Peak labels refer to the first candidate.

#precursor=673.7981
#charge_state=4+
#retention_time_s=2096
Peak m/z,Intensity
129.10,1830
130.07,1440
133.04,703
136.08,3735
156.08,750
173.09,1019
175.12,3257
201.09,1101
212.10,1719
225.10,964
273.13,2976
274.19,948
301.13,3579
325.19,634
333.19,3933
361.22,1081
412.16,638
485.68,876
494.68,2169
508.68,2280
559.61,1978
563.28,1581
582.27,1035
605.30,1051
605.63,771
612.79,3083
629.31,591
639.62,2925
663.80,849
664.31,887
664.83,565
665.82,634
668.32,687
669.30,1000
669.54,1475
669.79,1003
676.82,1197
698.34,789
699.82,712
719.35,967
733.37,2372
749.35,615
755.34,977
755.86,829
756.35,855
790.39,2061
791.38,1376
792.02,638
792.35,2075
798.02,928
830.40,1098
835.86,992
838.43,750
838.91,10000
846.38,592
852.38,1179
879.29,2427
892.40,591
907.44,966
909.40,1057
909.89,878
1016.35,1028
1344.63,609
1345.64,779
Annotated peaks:
133.04  imm C(cam)
136.08  imm Y
175.12  y1
212.10  int(PN)
273.13  a2
301.13  b2
325.19  int(PNL)
333.19  y3
412.16  b3-H2O
508.68  b8^2
559.61  y14^3
605.30  y15^3
612.79  y10^2
668.32  y11-NH3^2
669.30  parent-H2O^4
669.54  parent-NH3^4
669.79  parent-NH3^4 isotope
676.82  y11^2
733.37  y12^2
790.39  y13^2
798.02  y20^3
830.40  y14-NH3^2
838.91  y14^2
852.38  y21^3
879.29  b7
907.44  y15^2
1016.35  b8
Top candidate: HYEC[Carbamidomethyl]SSDHPNLQPYLSRC[Carbamidomethyl]N[Deamidated]SAR (probable, 90%)
Intensity explained: 60%
Source protein: Gamma-crystallin D (CRYGD, P07320)
Position in protein: 16-37

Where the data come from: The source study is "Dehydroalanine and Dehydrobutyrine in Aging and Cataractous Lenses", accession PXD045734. The sample under study is from Homo sapiens. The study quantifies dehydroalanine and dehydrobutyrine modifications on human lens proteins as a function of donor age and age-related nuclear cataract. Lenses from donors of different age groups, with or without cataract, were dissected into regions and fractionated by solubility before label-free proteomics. Enzymatic digestion was performed using trypsin. Instrument used: Q Exactive. Fragmentation used: HCD.